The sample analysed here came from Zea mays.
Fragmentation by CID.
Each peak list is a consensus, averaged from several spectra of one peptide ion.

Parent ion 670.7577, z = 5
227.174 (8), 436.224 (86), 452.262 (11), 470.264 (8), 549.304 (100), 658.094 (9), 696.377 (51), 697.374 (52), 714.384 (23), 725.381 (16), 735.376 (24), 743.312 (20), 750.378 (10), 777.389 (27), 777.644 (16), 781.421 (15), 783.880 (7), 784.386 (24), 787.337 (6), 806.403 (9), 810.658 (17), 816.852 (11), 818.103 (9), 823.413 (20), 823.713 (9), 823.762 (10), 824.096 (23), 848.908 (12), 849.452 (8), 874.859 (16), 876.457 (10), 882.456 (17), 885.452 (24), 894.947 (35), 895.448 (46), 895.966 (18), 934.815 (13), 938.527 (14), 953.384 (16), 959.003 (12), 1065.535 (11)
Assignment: ILQNHELFTISHKPPQKPQSGSWFLFNR
Estimated confidence: good, 90%
PTMs: none | Theoretical neutral mass: 3348.7520 Da | Explained intensity: 56% | Cleavages seen: 9 of 27 | Residues whose order the peaks leave open: Q3-E6, L7-I10, S11-H12, P14-S22, F26-R28
Labelled peaks:
- 549.304: y4+
- 436.224: y3+
- 696.377: y5+
- 895.448: y15++ 13C
- 894.947: y15++
- 735.376: b6+
- 885.452: b23+++
- 714.384: y18+++
- 823.413: b22+++
- 882.456: y6+
- 725.381: y12-NH3++
- 781.421: b13++
- 959.003: y16++
- 452.262: b4-NH3+
- 227.174: b2+